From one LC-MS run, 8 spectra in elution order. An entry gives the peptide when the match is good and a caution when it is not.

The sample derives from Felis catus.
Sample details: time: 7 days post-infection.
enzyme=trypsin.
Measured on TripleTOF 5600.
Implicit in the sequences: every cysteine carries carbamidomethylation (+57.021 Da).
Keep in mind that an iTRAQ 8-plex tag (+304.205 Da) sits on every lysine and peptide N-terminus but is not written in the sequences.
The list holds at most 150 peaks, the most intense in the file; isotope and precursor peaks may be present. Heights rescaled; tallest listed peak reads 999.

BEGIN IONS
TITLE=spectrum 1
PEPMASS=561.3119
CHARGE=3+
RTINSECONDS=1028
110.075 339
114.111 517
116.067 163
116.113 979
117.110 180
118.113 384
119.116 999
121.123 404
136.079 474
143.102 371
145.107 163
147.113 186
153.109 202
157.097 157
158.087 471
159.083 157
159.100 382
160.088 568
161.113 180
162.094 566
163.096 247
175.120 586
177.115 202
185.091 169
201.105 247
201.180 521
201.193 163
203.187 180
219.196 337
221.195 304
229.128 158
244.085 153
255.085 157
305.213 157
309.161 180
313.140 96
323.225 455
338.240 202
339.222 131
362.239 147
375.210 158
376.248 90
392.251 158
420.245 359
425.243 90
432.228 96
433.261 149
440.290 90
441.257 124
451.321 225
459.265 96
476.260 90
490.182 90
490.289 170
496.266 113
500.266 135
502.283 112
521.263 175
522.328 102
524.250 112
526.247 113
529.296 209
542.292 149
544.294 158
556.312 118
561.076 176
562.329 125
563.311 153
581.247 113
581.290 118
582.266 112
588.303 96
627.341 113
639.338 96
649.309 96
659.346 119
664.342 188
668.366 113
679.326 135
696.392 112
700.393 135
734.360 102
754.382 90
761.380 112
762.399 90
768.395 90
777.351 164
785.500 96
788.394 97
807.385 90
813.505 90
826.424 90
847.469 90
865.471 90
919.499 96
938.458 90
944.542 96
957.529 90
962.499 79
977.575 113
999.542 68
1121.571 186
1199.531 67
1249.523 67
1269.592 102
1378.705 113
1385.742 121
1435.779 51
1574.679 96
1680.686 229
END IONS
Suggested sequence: no confident match

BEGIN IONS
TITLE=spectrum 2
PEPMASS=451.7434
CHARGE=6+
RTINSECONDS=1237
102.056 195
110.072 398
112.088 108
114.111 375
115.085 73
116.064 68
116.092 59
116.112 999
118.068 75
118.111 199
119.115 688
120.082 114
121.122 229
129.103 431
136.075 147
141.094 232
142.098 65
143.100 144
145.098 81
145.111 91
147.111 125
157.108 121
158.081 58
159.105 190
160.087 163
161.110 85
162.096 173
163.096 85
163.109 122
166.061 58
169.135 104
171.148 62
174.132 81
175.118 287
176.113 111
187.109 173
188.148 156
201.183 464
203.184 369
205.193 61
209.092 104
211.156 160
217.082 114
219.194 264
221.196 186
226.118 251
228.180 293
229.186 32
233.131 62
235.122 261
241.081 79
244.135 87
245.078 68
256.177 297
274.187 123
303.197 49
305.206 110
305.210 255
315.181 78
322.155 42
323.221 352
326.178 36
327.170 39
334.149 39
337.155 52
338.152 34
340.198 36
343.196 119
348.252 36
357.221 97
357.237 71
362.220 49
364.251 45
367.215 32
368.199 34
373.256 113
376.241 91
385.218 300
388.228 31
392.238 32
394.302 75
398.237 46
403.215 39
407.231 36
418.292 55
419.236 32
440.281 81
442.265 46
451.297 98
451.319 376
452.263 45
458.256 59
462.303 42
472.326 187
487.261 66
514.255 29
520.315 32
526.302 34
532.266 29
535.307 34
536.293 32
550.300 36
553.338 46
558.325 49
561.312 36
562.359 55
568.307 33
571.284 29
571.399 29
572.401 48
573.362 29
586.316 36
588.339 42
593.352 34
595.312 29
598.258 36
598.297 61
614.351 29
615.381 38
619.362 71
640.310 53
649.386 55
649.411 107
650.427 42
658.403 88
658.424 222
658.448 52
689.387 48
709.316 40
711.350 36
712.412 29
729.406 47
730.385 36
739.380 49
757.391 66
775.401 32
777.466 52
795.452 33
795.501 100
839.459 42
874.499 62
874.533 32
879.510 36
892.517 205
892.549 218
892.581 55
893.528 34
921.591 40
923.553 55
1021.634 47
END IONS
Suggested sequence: unassigned

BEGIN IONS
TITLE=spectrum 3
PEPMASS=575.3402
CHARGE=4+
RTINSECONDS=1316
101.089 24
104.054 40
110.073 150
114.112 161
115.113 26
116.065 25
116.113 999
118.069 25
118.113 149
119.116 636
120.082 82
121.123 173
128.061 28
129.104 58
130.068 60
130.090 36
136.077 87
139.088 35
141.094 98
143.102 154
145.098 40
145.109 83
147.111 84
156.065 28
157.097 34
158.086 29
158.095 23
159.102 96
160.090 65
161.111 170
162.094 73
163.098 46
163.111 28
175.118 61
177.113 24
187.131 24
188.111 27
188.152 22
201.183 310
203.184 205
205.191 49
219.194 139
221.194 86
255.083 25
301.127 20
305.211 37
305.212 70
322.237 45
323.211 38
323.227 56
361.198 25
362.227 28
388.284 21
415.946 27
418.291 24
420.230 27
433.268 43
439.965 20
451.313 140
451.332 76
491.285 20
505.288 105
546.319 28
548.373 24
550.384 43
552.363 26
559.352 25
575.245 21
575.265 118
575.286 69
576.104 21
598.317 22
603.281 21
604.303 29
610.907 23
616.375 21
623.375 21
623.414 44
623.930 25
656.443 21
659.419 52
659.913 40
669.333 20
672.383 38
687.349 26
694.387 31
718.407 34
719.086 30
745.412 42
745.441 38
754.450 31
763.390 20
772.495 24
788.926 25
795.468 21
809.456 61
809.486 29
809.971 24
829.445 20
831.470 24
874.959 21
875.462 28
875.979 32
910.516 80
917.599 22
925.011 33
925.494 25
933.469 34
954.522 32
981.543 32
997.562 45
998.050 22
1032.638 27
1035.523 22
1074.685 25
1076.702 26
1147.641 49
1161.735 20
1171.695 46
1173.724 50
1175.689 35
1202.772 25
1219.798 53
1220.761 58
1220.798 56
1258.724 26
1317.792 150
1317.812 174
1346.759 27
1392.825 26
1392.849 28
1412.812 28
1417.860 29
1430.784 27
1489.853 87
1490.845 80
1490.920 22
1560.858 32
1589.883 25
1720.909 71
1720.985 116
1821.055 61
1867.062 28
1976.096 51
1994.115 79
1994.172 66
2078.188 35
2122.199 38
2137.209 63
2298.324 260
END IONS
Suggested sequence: no reliable match

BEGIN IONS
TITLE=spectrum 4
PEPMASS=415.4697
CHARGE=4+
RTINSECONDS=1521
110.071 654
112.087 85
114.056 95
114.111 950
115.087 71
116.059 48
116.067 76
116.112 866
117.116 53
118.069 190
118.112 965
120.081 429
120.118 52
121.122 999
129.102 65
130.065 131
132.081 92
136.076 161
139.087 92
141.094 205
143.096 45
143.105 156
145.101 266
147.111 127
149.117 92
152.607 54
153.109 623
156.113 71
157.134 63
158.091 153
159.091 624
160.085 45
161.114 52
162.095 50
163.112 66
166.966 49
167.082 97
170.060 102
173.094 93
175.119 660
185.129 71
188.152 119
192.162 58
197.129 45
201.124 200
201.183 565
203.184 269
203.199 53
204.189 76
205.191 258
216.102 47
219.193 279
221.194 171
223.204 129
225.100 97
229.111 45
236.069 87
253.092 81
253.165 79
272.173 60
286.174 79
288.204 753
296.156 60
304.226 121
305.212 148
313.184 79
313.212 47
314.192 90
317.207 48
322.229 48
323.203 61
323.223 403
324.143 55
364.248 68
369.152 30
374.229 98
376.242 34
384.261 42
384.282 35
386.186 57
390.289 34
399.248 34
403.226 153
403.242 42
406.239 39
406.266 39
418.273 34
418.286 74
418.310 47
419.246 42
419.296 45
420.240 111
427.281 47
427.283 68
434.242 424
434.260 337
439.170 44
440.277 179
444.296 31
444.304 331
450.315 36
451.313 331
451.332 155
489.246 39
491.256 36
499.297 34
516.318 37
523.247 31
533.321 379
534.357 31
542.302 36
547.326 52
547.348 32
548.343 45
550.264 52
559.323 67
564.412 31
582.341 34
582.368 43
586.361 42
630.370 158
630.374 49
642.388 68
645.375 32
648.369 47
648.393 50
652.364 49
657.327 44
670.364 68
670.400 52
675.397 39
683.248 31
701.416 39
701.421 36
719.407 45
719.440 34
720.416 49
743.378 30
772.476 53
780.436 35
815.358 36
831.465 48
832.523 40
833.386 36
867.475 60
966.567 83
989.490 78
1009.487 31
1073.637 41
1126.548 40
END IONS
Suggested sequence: LDHWEDDLRR 0.40
Matched peaks:
Imm-H 110.071
Imm-R-NH3 112.087
reporter 114.111
reporter 116.112
reporter 117.116
reporter 118.112
reporter 120.118
reporter 121.122
y1-NH3 158.091
Imm-W 159.091
y1 175.119
whole tag 305.212
y2-NH3 314.192
y3-NH3 427.281
internal DHW 439.170
y3 444.304
b2 533.321
y4-NH3 542.302
y4 559.323
a3 642.388
b3-H2O 652.364
y5-NH3 657.327
y7 989.490
y8 1126.548

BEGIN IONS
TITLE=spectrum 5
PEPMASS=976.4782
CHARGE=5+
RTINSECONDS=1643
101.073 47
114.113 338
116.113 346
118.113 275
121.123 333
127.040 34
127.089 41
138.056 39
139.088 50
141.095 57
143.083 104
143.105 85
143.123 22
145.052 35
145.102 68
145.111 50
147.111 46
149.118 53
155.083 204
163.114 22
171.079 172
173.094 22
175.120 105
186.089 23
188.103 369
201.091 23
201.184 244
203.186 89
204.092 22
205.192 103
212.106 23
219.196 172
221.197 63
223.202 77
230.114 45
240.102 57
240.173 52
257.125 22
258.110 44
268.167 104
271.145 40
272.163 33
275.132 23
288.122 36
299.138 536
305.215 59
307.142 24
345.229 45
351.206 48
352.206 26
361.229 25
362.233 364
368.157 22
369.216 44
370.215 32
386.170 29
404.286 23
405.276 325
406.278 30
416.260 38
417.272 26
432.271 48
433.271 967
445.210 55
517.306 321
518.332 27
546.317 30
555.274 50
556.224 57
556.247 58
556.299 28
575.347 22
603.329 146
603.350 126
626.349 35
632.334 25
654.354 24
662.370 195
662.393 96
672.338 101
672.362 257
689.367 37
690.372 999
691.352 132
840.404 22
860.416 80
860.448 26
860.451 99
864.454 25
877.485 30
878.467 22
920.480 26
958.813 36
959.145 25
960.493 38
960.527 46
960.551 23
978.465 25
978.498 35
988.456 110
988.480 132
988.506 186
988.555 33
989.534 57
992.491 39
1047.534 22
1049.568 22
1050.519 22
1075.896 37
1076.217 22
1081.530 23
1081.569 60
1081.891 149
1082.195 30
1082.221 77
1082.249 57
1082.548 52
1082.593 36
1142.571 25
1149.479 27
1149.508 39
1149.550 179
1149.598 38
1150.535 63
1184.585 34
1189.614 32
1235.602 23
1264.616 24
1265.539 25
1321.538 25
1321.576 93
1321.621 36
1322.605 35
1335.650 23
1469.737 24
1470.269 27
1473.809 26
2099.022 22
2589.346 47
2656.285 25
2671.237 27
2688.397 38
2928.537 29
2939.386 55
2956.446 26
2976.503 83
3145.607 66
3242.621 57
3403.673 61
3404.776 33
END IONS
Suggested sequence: unidentified

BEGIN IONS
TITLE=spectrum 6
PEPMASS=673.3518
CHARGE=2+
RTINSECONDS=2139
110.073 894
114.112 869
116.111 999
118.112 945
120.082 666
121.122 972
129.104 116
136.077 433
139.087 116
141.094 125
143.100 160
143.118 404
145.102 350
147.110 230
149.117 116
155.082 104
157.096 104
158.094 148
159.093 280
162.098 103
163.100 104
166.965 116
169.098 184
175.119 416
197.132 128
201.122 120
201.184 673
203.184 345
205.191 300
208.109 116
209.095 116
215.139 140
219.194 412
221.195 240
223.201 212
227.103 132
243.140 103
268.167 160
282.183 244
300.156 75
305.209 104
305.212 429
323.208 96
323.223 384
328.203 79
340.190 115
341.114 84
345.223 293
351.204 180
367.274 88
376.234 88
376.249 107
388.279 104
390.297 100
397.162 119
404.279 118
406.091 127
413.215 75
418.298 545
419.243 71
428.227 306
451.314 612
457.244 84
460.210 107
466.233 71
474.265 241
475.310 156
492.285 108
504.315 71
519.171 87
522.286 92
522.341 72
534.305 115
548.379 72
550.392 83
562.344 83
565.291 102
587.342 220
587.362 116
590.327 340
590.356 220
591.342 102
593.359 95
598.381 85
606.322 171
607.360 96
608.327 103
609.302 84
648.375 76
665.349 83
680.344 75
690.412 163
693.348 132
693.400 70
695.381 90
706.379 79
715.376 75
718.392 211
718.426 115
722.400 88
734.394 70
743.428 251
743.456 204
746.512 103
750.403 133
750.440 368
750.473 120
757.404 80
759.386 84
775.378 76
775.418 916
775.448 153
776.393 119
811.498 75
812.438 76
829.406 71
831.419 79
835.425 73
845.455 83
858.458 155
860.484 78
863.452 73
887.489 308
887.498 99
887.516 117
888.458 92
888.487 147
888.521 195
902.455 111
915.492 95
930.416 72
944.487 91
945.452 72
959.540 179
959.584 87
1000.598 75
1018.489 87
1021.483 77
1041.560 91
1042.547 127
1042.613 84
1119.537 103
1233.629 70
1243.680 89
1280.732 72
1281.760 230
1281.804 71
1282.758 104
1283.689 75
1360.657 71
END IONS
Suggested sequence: not identified

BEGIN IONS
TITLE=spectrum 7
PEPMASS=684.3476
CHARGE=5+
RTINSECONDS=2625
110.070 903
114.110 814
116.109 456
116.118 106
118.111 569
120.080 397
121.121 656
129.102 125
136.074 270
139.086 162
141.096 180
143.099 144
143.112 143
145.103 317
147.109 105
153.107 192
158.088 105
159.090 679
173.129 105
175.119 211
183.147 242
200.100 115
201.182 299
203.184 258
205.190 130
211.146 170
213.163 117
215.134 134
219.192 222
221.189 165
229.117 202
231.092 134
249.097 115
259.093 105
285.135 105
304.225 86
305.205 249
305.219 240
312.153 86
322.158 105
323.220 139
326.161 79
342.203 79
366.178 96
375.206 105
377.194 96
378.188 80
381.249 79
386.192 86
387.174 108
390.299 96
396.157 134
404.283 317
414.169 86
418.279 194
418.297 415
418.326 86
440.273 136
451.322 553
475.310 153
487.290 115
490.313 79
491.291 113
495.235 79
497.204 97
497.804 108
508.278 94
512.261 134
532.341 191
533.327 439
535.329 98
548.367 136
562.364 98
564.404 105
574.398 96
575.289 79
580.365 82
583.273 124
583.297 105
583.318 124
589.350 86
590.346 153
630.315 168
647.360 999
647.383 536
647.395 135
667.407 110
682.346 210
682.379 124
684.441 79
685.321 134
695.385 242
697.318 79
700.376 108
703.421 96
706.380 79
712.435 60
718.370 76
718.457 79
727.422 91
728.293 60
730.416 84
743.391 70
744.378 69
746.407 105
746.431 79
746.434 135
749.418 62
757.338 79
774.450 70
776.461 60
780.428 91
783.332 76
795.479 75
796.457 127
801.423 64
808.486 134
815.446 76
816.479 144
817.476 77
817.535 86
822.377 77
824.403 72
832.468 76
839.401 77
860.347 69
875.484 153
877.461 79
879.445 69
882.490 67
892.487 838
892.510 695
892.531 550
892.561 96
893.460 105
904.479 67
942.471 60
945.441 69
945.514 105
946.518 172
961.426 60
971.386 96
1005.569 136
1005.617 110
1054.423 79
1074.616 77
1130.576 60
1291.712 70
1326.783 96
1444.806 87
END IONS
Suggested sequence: LDNVAQWMEHFETWPSHLPIVAHAER 0.90
Bond coverage: 10 of 25
Order taken from the database: A5-Q6, W7-H17, P19-V21, H23-E25
Matched peaks:
Imm-H 110.070
reporter 114.110
reporter 116.109
reporter 116.118
reporter 118.111
reporter 121.121
Imm-W 159.090
y1 175.119
internal PIVA 381.249
a1 390.299
b1 418.297
y4-NH3 495.235
y4 512.261
b2 533.327
y5 583.297
internal PIVAHA 589.350
b3 647.360
b4 746.434
y8-NH3 875.484
y8 892.510
b6 945.514
y9 1005.569

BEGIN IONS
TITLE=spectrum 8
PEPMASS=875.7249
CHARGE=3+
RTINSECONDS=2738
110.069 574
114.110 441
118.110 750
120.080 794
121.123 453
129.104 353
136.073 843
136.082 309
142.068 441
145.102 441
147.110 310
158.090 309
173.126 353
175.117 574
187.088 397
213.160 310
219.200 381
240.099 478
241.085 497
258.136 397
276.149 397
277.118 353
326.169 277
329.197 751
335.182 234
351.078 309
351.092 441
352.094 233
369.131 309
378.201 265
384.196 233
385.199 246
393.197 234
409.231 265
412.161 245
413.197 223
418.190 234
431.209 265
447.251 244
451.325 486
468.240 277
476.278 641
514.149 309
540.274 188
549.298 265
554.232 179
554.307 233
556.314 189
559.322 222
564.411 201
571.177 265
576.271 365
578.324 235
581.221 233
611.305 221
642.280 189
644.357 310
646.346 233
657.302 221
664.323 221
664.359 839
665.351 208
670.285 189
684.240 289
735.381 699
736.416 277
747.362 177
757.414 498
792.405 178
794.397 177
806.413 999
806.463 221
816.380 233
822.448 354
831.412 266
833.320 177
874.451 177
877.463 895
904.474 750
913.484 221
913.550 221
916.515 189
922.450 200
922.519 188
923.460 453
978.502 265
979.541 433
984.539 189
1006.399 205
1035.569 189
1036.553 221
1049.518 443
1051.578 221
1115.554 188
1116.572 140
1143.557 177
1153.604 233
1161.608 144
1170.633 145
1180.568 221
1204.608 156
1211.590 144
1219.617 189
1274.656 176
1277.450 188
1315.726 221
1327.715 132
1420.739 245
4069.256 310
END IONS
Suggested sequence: unknown